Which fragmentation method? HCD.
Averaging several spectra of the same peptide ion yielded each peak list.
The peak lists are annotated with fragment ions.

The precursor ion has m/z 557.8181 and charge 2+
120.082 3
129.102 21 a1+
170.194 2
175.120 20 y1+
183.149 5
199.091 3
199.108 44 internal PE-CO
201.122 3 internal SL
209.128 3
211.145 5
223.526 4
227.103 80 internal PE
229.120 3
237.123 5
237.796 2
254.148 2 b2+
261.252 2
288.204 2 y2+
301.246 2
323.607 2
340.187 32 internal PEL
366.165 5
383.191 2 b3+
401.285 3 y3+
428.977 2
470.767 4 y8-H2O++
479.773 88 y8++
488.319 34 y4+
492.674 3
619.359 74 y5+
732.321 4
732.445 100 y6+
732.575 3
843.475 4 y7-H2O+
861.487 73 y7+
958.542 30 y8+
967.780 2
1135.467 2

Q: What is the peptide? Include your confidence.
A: [Carbamyl]-LPELMSLLR
Match probability: 0.99

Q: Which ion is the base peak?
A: m/z: 732.445 | Ion: y6+ | Description: the last 6 residues (LMSLLR), charge 1+

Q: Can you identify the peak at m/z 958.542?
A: The peak at m/z 958.542 is the ion y8+, which here means the last 8 residues (PELMSLLR), charge 1+.

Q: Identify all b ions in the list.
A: b2 and b3.

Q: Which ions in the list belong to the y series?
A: y1, y2, y3, y4, y5, y6, y7 and y8.